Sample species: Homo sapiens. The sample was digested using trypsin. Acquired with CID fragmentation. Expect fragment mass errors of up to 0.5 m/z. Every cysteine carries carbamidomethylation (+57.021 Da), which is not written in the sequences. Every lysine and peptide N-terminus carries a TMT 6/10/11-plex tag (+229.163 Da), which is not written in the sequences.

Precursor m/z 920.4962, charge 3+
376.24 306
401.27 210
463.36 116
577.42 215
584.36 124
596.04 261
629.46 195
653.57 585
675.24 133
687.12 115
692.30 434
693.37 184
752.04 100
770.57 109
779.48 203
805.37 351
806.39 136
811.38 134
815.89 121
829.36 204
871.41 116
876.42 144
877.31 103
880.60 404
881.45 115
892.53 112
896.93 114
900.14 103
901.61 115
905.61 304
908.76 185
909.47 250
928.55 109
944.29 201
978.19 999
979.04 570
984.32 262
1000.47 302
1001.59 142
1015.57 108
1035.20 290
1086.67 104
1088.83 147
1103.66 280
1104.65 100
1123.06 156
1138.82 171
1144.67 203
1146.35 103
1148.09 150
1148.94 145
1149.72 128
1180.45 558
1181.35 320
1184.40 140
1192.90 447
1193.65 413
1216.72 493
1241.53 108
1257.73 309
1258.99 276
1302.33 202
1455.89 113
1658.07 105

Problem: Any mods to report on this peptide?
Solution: None to report.

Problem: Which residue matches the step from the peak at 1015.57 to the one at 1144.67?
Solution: Observed difference: 129.10. Matching residue: glutamate (E). Residue mass: 129.04.

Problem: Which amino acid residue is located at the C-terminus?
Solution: Lysine, K.

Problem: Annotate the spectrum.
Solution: 376.24 -> y(1), 463.36 -> y(2), 577.42 -> y(3), 692.30 -> y(4), 805.37 -> y(5), 1103.66 -> y(8), 752.04 -> y(12)^2, 928.55 -> b(6), 1015.57 -> b(7), 1144.67 -> b(8), 1257.73 -> b(9), 779.48 -> b(12)^2, 978.19 -> b(16)^2, 1192.90 -> b(20)^2, 901.61 -> y(6)-17, 1086.67 -> y(8)-17, 770.57 -> b(12)-18^2, 693.37 -> y(4) isotope, 806.39 -> y(5) isotope, 1104.65 -> y(8) isotope

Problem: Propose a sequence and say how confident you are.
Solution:
1. QTLDQLSEIGQDVGQLLDNSK (very strong, 99%)

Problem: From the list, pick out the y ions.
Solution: y1, y2, y3, y4, y5, y8 and y12.